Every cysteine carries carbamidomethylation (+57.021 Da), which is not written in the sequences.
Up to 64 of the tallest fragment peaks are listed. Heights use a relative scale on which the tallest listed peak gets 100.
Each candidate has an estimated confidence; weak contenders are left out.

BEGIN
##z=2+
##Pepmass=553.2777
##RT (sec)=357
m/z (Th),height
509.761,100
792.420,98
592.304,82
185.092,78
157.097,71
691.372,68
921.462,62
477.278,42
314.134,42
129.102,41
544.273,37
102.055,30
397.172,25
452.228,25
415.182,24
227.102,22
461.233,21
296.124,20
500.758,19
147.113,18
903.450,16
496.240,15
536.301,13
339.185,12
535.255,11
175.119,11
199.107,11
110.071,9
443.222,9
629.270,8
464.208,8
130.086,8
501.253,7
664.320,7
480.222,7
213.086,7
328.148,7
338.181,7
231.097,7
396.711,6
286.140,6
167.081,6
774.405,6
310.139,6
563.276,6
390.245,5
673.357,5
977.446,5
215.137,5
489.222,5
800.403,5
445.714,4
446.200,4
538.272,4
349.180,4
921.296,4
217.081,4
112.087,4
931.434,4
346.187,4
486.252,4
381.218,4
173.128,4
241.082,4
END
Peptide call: SPETVDSSRK, almost certain
Mods: none; Molecular formula: C44H76N14O19; Theoretical neutral mass: 1104.5411 Da; Mass error: -0.2 ppm; Backbone bonds with an ion: 8 of 9; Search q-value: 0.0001; Stretches of unproven order: S8-R9
Ions assigned: 147.11: y1 | 390.25: y3 | 477.28: y4 | 592.30: y5 | 691.37: y6 | 346.19: y6^2 | 792.42: y7 | 396.71: y7^2 | 921.46: y8 | 461.23: y8^2 | 509.76: y9^2 | 185.09: b2 | 314.13: b3 | 415.18: b4 | 629.27: b6 | 480.22: b9^2 | 129.10: y1-18 | 130.09: y1-17 | 673.36: y6-18 | 774.41: y7-18 | 903.45: y8-18 | 452.23: y8-18^2 | 500.76: y9-18^2 | 501.25: y9-17^2 | 167.08: b2-18 | 296.12: b3-18 | 397.17: b4-18 | 496.24: b5-18 | 157.10: a2 | 286.14: a3 | 544.27: precursor-18^2 | 199.11: internal PE-28 | 213.09: internal ET-18 | 227.10: internal PE | 231.10: internal ET | 310.14: internal PET-18 | 328.15: internal PET | 446.20: internal DSSR | 102.06: imm(E) | 112.09: imm(R-17)

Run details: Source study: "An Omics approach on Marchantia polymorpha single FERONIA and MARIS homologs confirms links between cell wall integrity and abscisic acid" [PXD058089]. The sample originates from Marchantia polymorpha. Experimental condition: run type: fraction series; material: thallus with rhizoids; pooled conditions: Tak-1, Tak-2, Mpfer-1, Mpmri-1; extract: strong cation exchange fractionation; fraction: SCX fraction 7. Digested with trypsin. Acquisition: HCD on Q Exactive Plus.